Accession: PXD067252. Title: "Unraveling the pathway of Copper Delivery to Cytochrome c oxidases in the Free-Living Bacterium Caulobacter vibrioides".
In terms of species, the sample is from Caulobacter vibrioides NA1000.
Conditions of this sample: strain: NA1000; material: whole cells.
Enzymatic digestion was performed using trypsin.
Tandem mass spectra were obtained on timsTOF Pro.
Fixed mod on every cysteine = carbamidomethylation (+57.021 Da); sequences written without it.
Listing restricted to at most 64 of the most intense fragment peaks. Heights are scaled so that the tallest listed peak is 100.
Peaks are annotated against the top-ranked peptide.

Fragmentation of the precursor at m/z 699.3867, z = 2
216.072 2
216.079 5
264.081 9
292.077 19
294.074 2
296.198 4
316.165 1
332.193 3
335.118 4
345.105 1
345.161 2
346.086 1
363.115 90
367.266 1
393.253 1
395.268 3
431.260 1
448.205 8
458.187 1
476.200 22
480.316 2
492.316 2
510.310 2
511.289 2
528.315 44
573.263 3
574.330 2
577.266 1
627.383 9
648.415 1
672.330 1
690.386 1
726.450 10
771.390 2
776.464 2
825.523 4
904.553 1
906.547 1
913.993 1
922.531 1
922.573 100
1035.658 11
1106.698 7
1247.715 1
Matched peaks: y3 +GQK (332.193), y4 +V (431.260), y5 +P (528.315), y6 +V (627.383), y7 +V (726.450), y8 +V (825.523), y9 +P (922.573), y10 +L (1035.658), y11 +A (1106.698), b2 +CM (292.077), b3 +A (363.115), b4 +L (476.200), b6 +PV (672.330), b7 +V (771.390), y5-NH3 (511.289), b3-H2O (345.105), b4-H2O (458.187), a2 (264.081), a3 (335.118), a4 (448.205), parent-H2O^2 (690.386), PVV internal (296.198), PVVV internal (395.268), PVVVP internal (492.316)
Potential peptides:
#1 CMALPVVVPVGQK	99%
Mods: only the fixed ones | Calculated mass: 1396.7571 Da | Matched intensity: 91% | Backbone bonds with an ion: 9 of 12 | Source protein: methylmalonate-semialdehyde dehydrogenase (CoA acylating) (CCNA_02357, A0A0H3CA89) | Position in protein: 281-293 | Precursor neutral mass: 1396.759 Da | Residues whose order the peaks leave open: C1-M2, G11-K13